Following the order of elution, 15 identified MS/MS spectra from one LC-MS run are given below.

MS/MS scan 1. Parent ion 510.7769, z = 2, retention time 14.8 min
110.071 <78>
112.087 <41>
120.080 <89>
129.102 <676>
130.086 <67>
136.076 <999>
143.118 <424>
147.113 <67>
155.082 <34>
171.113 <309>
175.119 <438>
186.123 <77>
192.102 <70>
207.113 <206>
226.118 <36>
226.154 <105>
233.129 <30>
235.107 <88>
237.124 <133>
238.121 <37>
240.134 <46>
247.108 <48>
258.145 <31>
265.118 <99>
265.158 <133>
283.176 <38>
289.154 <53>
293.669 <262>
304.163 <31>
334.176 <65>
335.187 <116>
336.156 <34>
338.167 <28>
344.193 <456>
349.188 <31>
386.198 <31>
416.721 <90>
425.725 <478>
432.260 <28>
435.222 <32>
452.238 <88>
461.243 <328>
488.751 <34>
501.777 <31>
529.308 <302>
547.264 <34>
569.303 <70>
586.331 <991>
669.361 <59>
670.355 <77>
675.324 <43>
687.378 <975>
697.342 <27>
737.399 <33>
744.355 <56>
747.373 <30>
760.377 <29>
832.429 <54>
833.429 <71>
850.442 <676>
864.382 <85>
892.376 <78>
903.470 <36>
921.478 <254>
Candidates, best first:
* VAYTGPKER, 99%
Annotation:
175.119	y(1)
304.163	y(2)
432.260	y(3)
529.308	y(4)
265.158	y(4)^2
586.331	y(5)
293.669	y(5)^2
687.378	y(6)
344.193	y(6)^2
850.442	y(7)
425.725	y(7)^2
921.478	y(8)
461.243	y(8)^2
171.113	b(2)
334.176	b(3)
435.222	b(4)
569.303	y(5)-NH3
670.355	y(6)-NH3
335.187	y(6)-H2O^2
832.429	y(7)-H2O
416.721	y(7)-H2O^2
903.470	y(8)-H2O
452.238	y(8)-H2O^2
143.118	a(2)
501.777	prec-H2O^2
155.082	int(GP)
207.113	int(AY-CO)
226.154	int(PK)
235.107	int(AY)
237.124	int(YT-CO)
240.134	int(KE-H2O)
247.108	int(YT-H2O)
258.145	int(KE)
265.118	int(YT)
283.176	int(GPK)
336.156	int(AYT)
112.087	imm R-NH3
136.076	imm Y

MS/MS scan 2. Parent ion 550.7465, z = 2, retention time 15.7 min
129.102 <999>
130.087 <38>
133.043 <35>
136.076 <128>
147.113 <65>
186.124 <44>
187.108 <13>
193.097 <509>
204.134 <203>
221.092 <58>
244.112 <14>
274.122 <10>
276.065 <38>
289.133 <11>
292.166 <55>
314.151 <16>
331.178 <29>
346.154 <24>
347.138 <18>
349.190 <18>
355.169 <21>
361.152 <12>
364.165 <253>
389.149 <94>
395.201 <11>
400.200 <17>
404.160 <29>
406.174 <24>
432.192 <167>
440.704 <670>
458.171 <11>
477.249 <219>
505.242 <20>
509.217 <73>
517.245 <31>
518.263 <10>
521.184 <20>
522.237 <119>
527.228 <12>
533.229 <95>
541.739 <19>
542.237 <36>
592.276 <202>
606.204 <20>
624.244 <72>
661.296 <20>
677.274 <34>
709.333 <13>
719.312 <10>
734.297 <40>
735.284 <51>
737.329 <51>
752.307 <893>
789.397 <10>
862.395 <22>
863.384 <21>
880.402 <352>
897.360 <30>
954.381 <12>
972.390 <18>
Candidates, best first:
* GYKC[Carbamidomethyl]DLC[Carbamidomethyl]GK, 99%
Annotation:
147.113	y(1)
204.134	y(2)
364.165	y(3)
477.249	y(4)
592.276	y(5)
752.307	y(6)
880.402	y(7)
440.704	y(7)^2
522.237	y(8)^2
221.092	b(2)
349.190	b(3)
509.217	b(4)
624.244	b(5)
737.329	b(6)
897.360	b(7)
954.381	b(8)
129.102	y(1)-H2O
130.087	y(1)-NH3
186.124	y(2)-H2O
187.108	y(2)-NH3
346.154	y(3)-H2O
347.138	y(3)-NH3
734.297	y(6)-H2O
735.284	y(6)-NH3
862.395	y(7)-H2O
432.192	y(7)-NH3^2
331.178	b(3)-H2O
719.312	b(6)-H2O
193.097	a(2)
709.333	a(6)
541.739	prec-H2O^2
542.237	prec-NH3^2
274.122	int(LC[Carbamidomethyl])
276.065	int(C[Carbamidomethyl]D)
289.133	int(KC[Carbamidomethyl])
292.166	int(YK)
389.149	int(C[Carbamidomethyl]DL)
404.160	int(KC[Carbamidomethyl]D)
517.245	int(KC[Carbamidomethyl]DL)
133.043	imm C(cam)
136.076	imm Y

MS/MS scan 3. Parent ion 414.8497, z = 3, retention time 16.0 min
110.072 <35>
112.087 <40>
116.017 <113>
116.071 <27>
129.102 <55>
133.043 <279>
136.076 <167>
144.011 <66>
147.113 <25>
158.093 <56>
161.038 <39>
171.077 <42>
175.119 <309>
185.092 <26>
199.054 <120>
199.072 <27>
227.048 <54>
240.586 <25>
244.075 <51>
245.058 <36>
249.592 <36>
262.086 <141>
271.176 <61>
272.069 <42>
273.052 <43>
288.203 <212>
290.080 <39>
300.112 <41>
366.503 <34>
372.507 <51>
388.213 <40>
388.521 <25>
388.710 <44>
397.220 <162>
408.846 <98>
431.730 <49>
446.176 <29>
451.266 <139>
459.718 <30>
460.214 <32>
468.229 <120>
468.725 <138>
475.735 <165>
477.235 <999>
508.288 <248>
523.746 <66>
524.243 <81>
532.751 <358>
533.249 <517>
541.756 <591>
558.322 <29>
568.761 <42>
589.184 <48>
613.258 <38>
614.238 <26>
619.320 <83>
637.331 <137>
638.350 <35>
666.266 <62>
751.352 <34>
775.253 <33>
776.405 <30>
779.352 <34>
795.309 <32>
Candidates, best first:
* C[Carbamidomethyl]EC[Carbamidomethyl]REGYIR, 99%
Annotation:
175.119	y(1)
288.203	y(2)
451.266	y(3)
508.288	y(4)
637.331	y(5)
397.220	y(6)^2
477.235	y(7)^2
541.756	y(8)^2
290.080	b(2)
158.093	y(1)-NH3
271.176	y(2)-NH3
619.320	y(5)-H2O
776.405	y(6)-NH3
388.213	y(6)-H2O^2
388.710	y(6)-NH3^2
468.229	y(7)-H2O^2
468.725	y(7)-NH3^2
532.751	y(8)-H2O^2
272.069	b(2)-H2O
589.184	b(4)-NH3
775.253	b(6)-NH3
133.043	a(1)
262.086	a(2)
408.846	prec-H2O^3
112.087	imm R-NH3
136.076	imm Y

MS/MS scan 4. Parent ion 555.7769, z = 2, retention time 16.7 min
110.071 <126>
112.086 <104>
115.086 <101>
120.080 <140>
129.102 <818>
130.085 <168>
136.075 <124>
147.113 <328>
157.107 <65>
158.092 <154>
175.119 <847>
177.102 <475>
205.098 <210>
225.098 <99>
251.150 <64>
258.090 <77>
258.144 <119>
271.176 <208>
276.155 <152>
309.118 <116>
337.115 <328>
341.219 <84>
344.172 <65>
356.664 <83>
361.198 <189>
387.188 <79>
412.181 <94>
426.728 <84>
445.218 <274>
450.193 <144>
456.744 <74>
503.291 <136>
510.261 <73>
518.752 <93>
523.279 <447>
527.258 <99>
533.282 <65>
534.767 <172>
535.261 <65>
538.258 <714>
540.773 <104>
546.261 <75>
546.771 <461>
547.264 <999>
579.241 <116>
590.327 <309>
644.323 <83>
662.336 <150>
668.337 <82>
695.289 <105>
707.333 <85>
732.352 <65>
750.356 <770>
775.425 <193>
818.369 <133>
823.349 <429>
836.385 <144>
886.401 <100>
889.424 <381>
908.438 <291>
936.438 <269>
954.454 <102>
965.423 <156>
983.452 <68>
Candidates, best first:
* GFRC[Carbamidomethyl]SSQLR, 99%
Annotation:
175.119	y(1)
503.291	y(4)
590.327	y(5)
750.356	y(6)
527.258	y(8)^2
205.098	b(2)
361.198	b(3)
695.289	b(6)
823.349	b(7)
412.181	b(7)^2
936.438	b(8)
157.107	y(1)-H2O
158.092	y(1)-NH3
271.176	y(2)-NH3
732.352	y(6)-H2O
889.424	y(7)-NH3
445.218	y(7)-NH3^2
518.752	y(8)-NH3^2
344.172	b(3)-NH3
177.102	a(2)
908.438	a(8)
546.771	prec-H2O^2
547.264	prec-NH3^2
112.086	imm R-NH3
120.080	imm F

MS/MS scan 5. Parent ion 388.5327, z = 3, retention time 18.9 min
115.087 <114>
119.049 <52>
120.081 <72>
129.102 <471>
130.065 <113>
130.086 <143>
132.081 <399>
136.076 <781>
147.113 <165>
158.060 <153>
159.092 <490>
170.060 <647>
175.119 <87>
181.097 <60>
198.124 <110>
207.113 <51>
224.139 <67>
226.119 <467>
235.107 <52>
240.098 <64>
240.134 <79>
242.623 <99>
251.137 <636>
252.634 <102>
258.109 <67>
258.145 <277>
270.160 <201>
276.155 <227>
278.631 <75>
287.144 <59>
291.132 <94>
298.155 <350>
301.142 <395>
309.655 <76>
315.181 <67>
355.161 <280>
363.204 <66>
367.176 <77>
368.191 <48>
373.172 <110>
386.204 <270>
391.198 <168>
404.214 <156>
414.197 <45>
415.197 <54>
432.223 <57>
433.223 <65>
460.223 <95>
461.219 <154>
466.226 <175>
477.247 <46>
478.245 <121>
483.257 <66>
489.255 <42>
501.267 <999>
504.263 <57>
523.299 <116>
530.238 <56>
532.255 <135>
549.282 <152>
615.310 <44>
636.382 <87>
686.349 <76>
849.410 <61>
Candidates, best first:
* WKYANPQEK, 99%
Annotation:
147.113	y(1)
276.155	y(2)
404.214	y(3)
501.267	y(4)
251.137	y(4)^2
615.310	y(5)
686.349	y(6)
849.410	y(7)
489.255	y(8)^2
315.181	b(2)
478.245	b(3)
549.282	b(4)
129.102	y(1)-H2O
130.086	y(1)-NH3
258.145	y(2)-H2O
386.204	y(3)-H2O
483.257	y(4)-H2O
242.623	y(4)-NH3^2
298.155	b(2)-NH3
461.219	b(3)-NH3
532.255	b(4)-NH3
198.124	int(PQ-CO)
207.113	int(YA-CO)
226.119	int(PQ)
235.107	int(YA)
240.098	int(QE-H2O)
258.109	int(QE)
355.161	int(PQE)
363.204	int(KYA)
477.247	int(KYAN)
136.076	imm Y
159.092	imm W

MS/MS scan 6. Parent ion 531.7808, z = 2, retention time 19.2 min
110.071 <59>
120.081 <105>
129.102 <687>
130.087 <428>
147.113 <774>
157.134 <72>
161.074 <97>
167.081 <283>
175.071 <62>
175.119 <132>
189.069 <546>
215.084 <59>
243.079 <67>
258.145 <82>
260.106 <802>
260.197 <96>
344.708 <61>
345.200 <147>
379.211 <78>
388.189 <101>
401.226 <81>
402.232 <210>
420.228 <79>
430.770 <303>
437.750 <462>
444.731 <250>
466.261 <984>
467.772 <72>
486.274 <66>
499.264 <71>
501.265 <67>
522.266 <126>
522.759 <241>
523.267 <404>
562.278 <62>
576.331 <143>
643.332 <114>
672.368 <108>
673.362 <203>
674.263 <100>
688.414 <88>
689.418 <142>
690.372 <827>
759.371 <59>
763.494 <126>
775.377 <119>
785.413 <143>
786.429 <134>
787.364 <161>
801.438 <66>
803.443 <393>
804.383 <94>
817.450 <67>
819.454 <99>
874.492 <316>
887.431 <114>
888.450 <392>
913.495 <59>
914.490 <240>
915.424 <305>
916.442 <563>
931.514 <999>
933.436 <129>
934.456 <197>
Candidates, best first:
* MGAINRC[Carbamidomethyl]LK, 99%
Annotation:
147.113	y(1)
260.197	y(2)
420.228	y(3)
576.331	y(4)
690.372	y(5)
402.232	y(6)^2
874.492	y(7)
437.750	y(7)^2
931.514	y(8)
466.261	y(8)^2
189.069	b(2)
260.106	b(3)
643.332	b(6)
916.442	b(8)
129.102	y(1)-H2O
130.087	y(1)-NH3
786.429	y(6)-NH3
914.490	y(8)-NH3
161.074	a(2)
888.450	a(8)
523.267	prec-NH3^2

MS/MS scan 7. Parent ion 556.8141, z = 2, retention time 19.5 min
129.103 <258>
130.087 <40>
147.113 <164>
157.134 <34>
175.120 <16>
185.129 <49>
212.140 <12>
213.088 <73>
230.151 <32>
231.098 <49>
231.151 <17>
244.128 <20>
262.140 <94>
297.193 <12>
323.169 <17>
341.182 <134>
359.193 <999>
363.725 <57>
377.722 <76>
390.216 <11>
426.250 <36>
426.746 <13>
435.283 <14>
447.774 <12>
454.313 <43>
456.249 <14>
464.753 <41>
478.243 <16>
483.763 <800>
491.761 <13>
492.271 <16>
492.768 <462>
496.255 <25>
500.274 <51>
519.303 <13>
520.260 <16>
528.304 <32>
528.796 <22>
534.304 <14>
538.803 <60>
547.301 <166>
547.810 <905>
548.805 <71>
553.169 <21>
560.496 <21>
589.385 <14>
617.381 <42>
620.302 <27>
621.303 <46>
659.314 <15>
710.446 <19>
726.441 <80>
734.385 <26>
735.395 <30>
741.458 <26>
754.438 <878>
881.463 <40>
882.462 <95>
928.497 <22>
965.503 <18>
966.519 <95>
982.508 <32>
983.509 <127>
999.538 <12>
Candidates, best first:
* LALRYHPDK, 99%
Annotation:
147.113	y(1)
262.140	y(2)
359.193	y(3)
496.255	y(4)
659.314	y(5)
928.497	y(7)
464.753	y(7)^2
999.538	y(8)
500.274	y(8)^2
185.129	b(2)
454.313	b(4)
617.381	b(5)
754.438	b(6)
377.722	b(6)^2
426.250	b(7)^2
966.519	b(8)
483.763	b(8)^2
129.103	y(1)-H2O
130.087	y(1)-NH3
244.128	y(2)-H2O
341.182	y(3)-H2O
478.243	y(4)-H2O
982.508	y(8)-NH3
491.761	y(8)-NH3^2
157.134	a(2)
589.385	a(5)
726.441	a(6)
547.810	prec-H2O^2
213.088	int(PD)

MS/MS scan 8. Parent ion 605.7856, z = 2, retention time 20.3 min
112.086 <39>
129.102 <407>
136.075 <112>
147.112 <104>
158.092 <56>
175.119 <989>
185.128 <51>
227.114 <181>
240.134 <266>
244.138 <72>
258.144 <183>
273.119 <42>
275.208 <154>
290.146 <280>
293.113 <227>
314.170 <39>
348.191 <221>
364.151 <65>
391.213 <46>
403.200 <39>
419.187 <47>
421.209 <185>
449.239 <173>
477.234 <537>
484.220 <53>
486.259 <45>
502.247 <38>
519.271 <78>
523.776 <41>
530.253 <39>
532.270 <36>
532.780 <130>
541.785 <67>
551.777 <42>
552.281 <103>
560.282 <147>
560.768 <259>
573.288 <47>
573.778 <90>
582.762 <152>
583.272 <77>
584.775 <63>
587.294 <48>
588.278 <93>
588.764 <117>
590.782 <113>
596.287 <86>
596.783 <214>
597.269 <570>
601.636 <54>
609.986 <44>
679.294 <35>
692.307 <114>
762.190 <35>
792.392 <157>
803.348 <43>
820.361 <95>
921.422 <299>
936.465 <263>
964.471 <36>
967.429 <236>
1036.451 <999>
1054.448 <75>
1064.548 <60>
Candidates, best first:
* SRFQC[Carbamidomethyl]IEDR, 99%
Annotation:
175.119	y(1)
290.146	y(2)
419.187	y(3)
532.270	y(4)
692.307	y(5)
820.361	y(6)
967.429	y(7)
484.220	y(7)^2
244.138	b(2)
391.213	b(3)
519.271	b(4)
679.294	b(5)
792.392	b(6)
921.422	b(7)
1036.451	b(8)
158.092	y(1)-NH3
273.119	y(2)-NH3
803.348	y(6)-NH3
227.114	b(2)-NH3
502.247	b(4)-NH3
596.783	prec-H2O^2
597.269	prec-NH3^2
112.086	imm R-NH3

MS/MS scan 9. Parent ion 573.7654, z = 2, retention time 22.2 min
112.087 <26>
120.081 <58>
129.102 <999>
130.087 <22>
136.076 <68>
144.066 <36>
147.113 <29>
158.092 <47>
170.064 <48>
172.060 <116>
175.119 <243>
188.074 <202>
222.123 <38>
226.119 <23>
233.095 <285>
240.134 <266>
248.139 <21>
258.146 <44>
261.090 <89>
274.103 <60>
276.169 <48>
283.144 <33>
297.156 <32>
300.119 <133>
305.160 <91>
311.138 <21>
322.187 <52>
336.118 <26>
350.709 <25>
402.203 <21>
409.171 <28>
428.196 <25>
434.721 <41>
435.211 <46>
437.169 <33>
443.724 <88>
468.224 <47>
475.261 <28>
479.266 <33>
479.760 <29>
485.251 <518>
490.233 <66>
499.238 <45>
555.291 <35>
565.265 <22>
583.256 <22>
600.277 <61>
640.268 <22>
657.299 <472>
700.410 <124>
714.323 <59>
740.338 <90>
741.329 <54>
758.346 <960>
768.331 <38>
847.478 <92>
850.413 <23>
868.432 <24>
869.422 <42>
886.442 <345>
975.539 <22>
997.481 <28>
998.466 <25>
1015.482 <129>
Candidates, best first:
* MEKTGDYFR, 99%
Annotation:
175.119	y(1)
322.187	y(2)
485.251	y(3)
600.277	y(4)
657.299	y(5)
758.346	y(6)
886.442	y(7)
443.724	y(7)^2
1015.482	y(8)
261.090	b(2)
490.233	b(4)
158.092	y(1)-NH3
305.160	y(2)-NH3
468.224	y(3)-NH3
583.256	y(4)-NH3
640.268	y(5)-NH3
740.338	y(6)-H2O
868.432	y(7)-H2O
869.422	y(7)-NH3
434.721	y(7)-H2O^2
435.211	y(7)-NH3^2
997.481	y(8)-H2O
998.466	y(8)-NH3
499.238	y(8)-H2O^2
233.095	a(2)
240.134	int(EK-H2O)
258.146	int(EK)
274.103	int(TGD)
283.144	int(YF-CO)
311.138	int(YF)
336.118	int(GDY)
437.169	int(TGDY)
112.087	imm R-NH3
120.081	imm F
136.076	imm Y

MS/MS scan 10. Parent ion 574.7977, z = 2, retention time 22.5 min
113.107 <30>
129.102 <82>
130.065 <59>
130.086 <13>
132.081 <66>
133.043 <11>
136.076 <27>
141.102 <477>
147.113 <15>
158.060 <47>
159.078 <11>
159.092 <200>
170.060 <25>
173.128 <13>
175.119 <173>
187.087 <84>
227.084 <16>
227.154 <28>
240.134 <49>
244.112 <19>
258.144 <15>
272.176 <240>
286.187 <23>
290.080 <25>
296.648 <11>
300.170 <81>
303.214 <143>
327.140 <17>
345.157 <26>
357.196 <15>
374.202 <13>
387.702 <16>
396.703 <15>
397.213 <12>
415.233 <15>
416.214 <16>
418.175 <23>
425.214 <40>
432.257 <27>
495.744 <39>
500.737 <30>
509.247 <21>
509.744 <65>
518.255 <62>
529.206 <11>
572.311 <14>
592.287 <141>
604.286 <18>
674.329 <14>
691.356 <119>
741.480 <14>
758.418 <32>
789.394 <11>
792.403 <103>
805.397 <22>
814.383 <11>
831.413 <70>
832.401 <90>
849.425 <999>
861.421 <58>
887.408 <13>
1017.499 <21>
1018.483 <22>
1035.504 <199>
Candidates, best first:
* IWGTVC[Carbamidomethyl]EKR, 99%
Annotation:
175.119	y(1)
303.214	y(2)
432.257	y(3)
592.287	y(4)
296.648	y(4)^2
691.356	y(5)
792.403	y(6)
396.703	y(6)^2
849.425	y(7)
425.214	y(7)^2
1035.504	y(8)
518.255	y(8)^2
300.170	b(2)
357.196	b(3)
286.187	y(2)-NH3
415.233	y(3)-NH3
674.329	y(5)-NH3
387.702	y(6)-H2O^2
831.413	y(7)-H2O
832.401	y(7)-NH3
416.214	y(7)-H2O^2
1017.499	y(8)-H2O
1018.483	y(8)-NH3
509.247	y(8)-H2O^2
509.744	y(8)-NH3^2
272.176	a(2)
159.078	int(GT)
240.134	int(EK-H2O)
258.144	int(EK)
290.080	int(C[Carbamidomethyl]E)
345.157	int(WGT)
418.175	int(C[Carbamidomethyl]EK)
133.043	imm C(cam)
159.092	imm W

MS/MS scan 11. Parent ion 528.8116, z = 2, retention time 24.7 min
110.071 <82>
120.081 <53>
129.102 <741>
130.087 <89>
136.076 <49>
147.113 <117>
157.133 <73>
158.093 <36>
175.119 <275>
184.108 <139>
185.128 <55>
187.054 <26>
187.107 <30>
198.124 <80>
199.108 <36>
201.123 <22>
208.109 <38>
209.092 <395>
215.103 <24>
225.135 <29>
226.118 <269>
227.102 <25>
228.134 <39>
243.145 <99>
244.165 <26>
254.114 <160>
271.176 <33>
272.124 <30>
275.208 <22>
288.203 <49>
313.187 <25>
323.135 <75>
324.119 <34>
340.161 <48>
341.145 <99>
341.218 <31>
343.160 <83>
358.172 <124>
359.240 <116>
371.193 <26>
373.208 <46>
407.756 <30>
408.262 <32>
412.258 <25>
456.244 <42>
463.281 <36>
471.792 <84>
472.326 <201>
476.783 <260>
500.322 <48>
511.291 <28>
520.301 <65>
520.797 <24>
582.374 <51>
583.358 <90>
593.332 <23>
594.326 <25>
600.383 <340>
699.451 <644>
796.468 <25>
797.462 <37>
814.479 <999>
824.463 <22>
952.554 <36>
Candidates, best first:
* NKDVQLAIR, 99%
Annotation:
175.119	y(1)
288.203	y(2)
359.240	y(3)
472.326	y(4)
600.383	y(5)
699.451	y(6)
814.479	y(7)
471.792	y(8)^2
243.145	b(2)
358.172	b(3)
158.093	y(1)-NH3
271.176	y(2)-NH3
583.358	y(5)-NH3
796.468	y(7)-H2O
463.281	y(8)-NH3^2
225.135	b(2)-H2O
226.118	b(2)-NH3
340.161	b(3)-H2O
341.145	b(3)-NH3
520.301	prec-NH3^2
157.133	int(LA-CO)
185.128	int(LA)
187.107	int(DV-CO)
215.103	int(DV)
228.134	int(VQ)
313.187	int(QLA)
341.218	int(VQL)
343.160	int(DVQ)
412.258	int(VQLA)
456.244	int(DVQL)

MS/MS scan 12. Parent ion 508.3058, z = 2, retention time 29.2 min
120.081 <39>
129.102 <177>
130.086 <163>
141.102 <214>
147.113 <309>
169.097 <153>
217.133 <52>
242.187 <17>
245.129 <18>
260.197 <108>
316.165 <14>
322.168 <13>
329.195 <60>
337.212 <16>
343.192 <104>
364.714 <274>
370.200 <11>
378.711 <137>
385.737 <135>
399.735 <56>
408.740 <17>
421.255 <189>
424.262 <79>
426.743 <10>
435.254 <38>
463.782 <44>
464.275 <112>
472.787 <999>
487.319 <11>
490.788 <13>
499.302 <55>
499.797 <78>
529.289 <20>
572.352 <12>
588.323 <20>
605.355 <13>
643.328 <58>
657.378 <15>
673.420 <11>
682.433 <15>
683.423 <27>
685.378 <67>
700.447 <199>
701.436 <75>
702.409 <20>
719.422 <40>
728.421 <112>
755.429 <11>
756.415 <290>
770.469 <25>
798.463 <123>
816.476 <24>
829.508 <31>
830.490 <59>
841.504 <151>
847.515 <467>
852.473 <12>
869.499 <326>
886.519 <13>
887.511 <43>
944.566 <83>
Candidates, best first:
* APFGRNLLK, 99%
Annotation:
147.113	y(1)
260.197	y(2)
487.319	y(4)
700.447	y(6)
847.515	y(7)
424.262	y(7)^2
944.566	y(8)
472.787	y(8)^2
169.097	b(2)
316.165	b(3)
529.289	b(5)
643.328	b(6)
322.168	b(6)^2
756.415	b(7)
378.711	b(7)^2
869.499	b(8)
435.254	b(8)^2
129.102	y(1)-H2O
130.086	y(1)-NH3
242.187	y(2)-H2O
683.423	y(6)-NH3
830.490	y(7)-NH3
464.275	y(8)-NH3^2
370.200	b(7)-NH3^2
852.473	b(8)-NH3
426.743	b(8)-NH3^2
141.102	a(2)
728.421	a(7)
841.504	a(8)
499.302	prec-H2O^2
499.797	prec-NH3^2
217.133	int(PF-CO)
245.129	int(PF)
685.378	int(PFGRNL)
120.081	imm F

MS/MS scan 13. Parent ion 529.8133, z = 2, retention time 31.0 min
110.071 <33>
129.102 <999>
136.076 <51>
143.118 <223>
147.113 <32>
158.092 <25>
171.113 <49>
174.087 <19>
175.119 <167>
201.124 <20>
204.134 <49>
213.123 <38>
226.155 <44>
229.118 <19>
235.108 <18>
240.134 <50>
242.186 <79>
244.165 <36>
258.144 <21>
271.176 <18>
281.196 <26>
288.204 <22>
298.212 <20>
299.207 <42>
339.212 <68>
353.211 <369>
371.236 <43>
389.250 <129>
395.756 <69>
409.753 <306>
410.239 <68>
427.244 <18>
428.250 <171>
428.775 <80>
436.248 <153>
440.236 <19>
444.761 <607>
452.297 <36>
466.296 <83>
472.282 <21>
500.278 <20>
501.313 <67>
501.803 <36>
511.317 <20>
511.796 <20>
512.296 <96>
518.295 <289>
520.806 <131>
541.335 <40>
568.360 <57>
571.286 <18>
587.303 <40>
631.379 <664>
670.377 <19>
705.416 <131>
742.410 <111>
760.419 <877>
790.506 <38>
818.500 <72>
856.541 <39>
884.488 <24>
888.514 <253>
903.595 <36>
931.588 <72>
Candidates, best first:
* GLKELETLR, 99%
Annotation:
175.119	y(1)
288.204	y(2)
389.250	y(3)
518.295	y(4)
631.379	y(5)
760.419	y(6)
888.514	y(7)
444.761	y(7)^2
171.113	b(2)
299.207	b(3)
428.250	b(4)
541.335	b(5)
670.377	b(6)
158.092	y(1)-NH3
371.236	y(3)-H2O
500.278	y(4)-H2O
742.410	y(6)-H2O
436.248	y(7)-NH3^2
281.196	b(3)-H2O
410.239	b(4)-H2O
143.118	a(2)
520.806	prec-H2O^2
240.134	int(KE-H2O)
242.186	int(LK)
258.144	int(KE)

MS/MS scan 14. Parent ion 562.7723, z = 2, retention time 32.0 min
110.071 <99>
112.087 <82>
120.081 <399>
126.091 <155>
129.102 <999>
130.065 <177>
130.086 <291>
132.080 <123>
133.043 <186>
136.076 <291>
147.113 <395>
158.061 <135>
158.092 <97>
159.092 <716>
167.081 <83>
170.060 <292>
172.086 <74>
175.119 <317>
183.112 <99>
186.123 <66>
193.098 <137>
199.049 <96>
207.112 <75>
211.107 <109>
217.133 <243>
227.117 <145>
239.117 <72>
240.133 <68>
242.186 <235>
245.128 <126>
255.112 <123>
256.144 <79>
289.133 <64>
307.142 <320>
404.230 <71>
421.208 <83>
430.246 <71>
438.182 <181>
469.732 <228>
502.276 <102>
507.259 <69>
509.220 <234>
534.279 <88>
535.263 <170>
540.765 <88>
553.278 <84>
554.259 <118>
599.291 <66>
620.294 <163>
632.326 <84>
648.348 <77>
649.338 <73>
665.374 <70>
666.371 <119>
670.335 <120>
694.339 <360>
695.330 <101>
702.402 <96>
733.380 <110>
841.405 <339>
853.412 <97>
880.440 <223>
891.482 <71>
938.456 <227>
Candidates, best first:
* WPFGKAMC[Carbamidomethyl]K, 99%
Annotation:
147.113	y(1)
307.142	y(2)
438.182	y(3)
509.220	y(4)
255.112	y(4)^2
694.339	y(6)
841.405	y(7)
421.208	y(7)^2
938.456	y(8)
469.732	y(8)^2
129.102	y(1)-H2O
130.086	y(1)-NH3
289.133	y(2)-H2O
620.294	y(5)-NH3
599.291	b(5)-NH3
670.335	b(6)-NH3
256.144	a(2)
554.259	prec-NH3^2
186.123	int(GK)
217.133	int(PF-CO)
245.128	int(PF)
404.230	int(FGKA)
430.246	int(PFGK)
632.326	int(PFGKAM)
120.081	imm F
133.043	imm C(cam)
159.092	imm W

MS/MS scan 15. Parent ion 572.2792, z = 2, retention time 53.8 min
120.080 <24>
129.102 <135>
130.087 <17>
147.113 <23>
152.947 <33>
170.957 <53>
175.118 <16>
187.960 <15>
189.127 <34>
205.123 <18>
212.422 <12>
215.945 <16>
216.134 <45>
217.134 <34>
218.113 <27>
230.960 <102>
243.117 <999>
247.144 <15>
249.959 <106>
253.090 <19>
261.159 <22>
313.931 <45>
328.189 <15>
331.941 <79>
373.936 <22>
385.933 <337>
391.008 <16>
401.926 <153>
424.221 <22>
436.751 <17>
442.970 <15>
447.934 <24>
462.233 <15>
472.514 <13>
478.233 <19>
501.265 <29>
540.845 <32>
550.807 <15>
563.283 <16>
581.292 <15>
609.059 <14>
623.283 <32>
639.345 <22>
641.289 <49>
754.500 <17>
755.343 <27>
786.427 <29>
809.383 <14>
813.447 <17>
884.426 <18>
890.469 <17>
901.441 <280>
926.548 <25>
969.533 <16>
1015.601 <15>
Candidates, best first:
* QNDFSKYNK, 90%
Annotation:
147.113	y(1)
261.159	y(2)
424.221	y(3)
639.345	y(5)
786.427	y(6)
901.441	y(7)
129.102	y(1)-H2O
130.087	y(1)-NH3
884.426	y(7)-NH3
120.080	imm F

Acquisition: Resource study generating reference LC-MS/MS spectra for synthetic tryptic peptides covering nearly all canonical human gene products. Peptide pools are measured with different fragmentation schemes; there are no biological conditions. Recorded for this sample: run type: standard. How were the ions fragmented? By HCD. The peptides are synthetic standards.